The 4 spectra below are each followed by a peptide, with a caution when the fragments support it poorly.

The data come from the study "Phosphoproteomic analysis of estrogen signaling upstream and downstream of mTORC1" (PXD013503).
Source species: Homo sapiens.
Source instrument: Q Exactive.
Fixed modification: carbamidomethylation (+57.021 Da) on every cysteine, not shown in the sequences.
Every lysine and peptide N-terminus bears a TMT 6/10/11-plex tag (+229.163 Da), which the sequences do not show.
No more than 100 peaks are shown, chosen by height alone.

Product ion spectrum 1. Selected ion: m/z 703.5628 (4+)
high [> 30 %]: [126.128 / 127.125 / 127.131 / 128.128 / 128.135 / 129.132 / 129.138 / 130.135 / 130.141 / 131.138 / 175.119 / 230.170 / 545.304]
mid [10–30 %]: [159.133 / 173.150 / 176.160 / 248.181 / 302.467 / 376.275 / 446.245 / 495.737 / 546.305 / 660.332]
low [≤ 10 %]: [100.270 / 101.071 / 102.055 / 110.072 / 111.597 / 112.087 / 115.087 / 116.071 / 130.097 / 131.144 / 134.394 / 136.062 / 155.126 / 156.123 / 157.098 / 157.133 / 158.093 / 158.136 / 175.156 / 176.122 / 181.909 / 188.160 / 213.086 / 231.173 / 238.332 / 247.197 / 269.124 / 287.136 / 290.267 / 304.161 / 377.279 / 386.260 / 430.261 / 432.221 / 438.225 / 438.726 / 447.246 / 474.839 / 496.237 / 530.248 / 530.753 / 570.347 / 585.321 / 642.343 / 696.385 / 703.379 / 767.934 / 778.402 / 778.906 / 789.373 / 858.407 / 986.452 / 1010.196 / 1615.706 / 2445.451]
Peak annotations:
- 127.13: reporter ion
- 128.14: reporter ion
- 130.14: reporter ion
- 130.14: reporter ion
- 128.13: reporter ion
- 131.14: reporter ion
- 129.14: reporter ion
- 230.17: whole tag
- 127.13: reporter ion
- 175.12: y1
- 126.13: reporter ion
- 129.13: reporter ion
- 545.30: y4
- 660.33: y5
- 446.25: b2
- 495.74: b7^2+
- 546.31: y4 13C
- 986.45: y8-H3PO4
- 530.25: b8-H3PO4^2+
- 158.09: y1-NH3
- 112.09: imm(R-NH3)
- 231.17: whole tag 13C
- 438.23: b6^2+
- 778.40: y11-H3PO4^2+
- 131.14: reporter ion
- 432.22: y3
- 304.16: y2
- 570.35: internal-PKD
- 530.75: b8-H3PO4^2+ 13C
- 447.25: b2 13C
- 287.14: y2-NH3
- 101.07: imm(Q)
- 778.91: y11-H3PO4^2+ 13C
- 789.37: y6
- 496.24: b7^2+ 13C
- 585.32: b3-NH3
- 438.73: b6^2+ 13C
- 176.12: y1 13C
- 102.06: imm(E)
- 642.34: b4-NH3
Putative peptide: TDRGTDDS(+79.97)PKDS(+79.97)QEDLQER with an M+1 precursor
Probability correct: 99%
Mods: phosphorylation on S8 and phosphorylation on S12
Backbone bonds with an ion: 9 of 18

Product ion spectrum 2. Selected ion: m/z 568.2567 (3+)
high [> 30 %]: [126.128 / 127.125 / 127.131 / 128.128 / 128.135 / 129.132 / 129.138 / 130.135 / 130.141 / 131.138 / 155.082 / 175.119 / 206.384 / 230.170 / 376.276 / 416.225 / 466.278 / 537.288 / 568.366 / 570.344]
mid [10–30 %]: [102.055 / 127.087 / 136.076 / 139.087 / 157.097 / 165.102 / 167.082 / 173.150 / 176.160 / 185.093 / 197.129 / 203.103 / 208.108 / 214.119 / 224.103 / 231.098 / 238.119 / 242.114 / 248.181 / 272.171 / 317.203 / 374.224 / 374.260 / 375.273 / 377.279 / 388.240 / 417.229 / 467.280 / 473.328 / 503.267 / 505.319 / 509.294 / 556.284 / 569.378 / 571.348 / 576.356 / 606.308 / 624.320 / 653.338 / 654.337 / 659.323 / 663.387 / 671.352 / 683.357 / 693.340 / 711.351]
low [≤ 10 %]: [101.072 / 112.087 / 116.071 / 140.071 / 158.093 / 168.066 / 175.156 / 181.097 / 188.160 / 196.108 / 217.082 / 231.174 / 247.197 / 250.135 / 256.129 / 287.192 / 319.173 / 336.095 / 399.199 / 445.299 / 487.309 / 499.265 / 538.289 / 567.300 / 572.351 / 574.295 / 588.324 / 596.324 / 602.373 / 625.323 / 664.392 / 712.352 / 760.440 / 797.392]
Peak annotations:
- 230.17: whole tag
- 416.23: y4
- 127.13: reporter ion
- 130.14: reporter ion
- 128.14: reporter ion
- 128.13: reporter ion
- 129.14: reporter ion
- 129.13: reporter ion
- 126.13: reporter ion
- 131.14: reporter ion
- 130.14: reporter ion
- 127.13: reporter ion
- 175.12: y1
- 537.29: b3
- 242.11: internal-SPG
- 238.12: internal-PGT-H2O
- 653.34: y7-H2O
- 711.35: b5
- 606.31: b4-H2O
- 624.32: b4
- 417.23: y4 13C
- 671.35: y7
- 136.08: imm(Y)
- 374.22: b2
- 693.34: b5-H2O
- 224.10: internal-SPG-H2O
- 317.20: b1
- 683.36: a5
- 509.29: a3
- 654.34: y7-H2O 13C
- 556.28: y6-H2O
- 231.17: whole tag 13C
- 797.39: y9-H3PO4
- 112.09: imm(R-NH3)
- 319.17: y3
- 256.13: internal-PGT
- 399.20: y4-NH3
- 158.09: y1-NH3
- 712.35: b5 13C
- 538.29: b3 13C
- 574.30: y6
- 499.27: y5-H2O
- 596.32: a4
- 625.32: b4 13C
- 250.14: y5-H2O^2+
Putative peptide: SGYSSPGS(+79.97)PGTPGSR
Probability correct: 90%
Other contenders: SGYSSPGSPGT(+79.97)PGSR (confidence 5%)
Mods: phosphorylation on S8
Backbone bonds with an ion: 10 of 14
Protein: Microtubule-associated protein tau (MAPT, P10636)
Location: 512-526
Organism: Homo sapiens

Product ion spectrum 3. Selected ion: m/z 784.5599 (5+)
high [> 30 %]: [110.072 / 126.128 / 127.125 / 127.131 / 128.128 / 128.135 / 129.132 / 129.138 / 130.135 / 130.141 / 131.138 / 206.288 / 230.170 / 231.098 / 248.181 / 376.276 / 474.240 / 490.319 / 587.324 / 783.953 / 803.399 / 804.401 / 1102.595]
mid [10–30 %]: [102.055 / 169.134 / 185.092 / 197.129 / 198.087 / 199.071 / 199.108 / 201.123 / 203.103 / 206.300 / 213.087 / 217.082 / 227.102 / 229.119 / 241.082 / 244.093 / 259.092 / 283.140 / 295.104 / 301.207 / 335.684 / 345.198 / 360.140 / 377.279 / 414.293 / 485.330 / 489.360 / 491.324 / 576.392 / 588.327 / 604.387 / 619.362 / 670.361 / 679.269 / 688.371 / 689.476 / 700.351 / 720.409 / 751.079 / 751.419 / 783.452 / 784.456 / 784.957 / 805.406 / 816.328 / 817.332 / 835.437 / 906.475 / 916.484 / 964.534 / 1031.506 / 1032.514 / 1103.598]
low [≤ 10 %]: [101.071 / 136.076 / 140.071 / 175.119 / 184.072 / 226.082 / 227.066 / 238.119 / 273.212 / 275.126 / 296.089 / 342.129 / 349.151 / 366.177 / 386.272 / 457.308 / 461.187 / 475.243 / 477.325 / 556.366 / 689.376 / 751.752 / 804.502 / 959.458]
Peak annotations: none made
Putative peptide: no confident match

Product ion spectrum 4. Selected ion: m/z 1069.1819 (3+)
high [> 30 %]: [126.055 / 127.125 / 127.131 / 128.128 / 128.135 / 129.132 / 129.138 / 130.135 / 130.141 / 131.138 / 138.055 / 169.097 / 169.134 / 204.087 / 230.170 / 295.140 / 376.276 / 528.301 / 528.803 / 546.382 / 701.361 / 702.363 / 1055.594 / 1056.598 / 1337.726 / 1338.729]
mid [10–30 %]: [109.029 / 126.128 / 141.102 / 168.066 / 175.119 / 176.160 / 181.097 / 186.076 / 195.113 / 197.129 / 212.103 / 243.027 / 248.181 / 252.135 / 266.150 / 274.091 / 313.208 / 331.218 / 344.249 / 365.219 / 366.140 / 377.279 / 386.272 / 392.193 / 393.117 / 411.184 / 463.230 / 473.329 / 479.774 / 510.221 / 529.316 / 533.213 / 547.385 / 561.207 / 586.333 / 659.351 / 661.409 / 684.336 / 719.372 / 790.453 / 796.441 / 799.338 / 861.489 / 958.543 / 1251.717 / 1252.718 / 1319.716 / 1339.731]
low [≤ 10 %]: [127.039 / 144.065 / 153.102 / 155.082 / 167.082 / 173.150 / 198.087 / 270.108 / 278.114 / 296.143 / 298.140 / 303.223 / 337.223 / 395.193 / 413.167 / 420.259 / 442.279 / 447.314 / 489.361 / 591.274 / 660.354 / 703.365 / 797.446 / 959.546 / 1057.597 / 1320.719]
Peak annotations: none made
Putative peptide: unidentified